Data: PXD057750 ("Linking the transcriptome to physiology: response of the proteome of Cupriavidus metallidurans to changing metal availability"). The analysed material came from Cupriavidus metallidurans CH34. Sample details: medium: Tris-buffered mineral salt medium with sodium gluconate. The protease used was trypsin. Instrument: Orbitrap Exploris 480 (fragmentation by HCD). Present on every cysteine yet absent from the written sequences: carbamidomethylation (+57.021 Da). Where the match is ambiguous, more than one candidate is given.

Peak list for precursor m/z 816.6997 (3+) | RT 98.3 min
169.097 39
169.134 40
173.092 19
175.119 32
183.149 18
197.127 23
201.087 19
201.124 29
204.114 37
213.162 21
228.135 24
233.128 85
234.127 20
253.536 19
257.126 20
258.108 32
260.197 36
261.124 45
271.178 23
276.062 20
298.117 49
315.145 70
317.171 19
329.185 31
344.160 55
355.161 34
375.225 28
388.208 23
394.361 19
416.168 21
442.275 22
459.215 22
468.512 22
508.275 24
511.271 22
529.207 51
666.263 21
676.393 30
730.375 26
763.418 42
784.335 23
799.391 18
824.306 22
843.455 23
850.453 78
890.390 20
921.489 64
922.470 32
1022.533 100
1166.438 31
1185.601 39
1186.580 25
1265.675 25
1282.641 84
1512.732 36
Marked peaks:
- 260.20: y2
- 375.23: y3
- 676.39: y6
- 763.42: y7
- 850.45: y8
- 921.49: y9
- 1022.53: y10
- 1185.60: y11
- 1282.64: y12
- 315.15: b2
- 511.27: b4
- 1166.44: b9
- 298.12: b2-NH3
- 529.21: int PVGCD
First choice: WQPVGCDCYPYTASSSTLDLK (confidence 0.99)
Modified residues: only the fixed ones
Monoisotopic mass: 2447.0773 Da
Precursor mass error: -0.0 ppm
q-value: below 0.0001
Protein: D-aminoacylase (N-acyl-D-amino-acid deacylase) (Rmet_4772, Q1LDZ2)
Precursor neutral mass: 2447.077 Da
Residues whose order the peaks leave open: W1-Q2, P3-V4, G5-Y9, S16-L18, L20-K21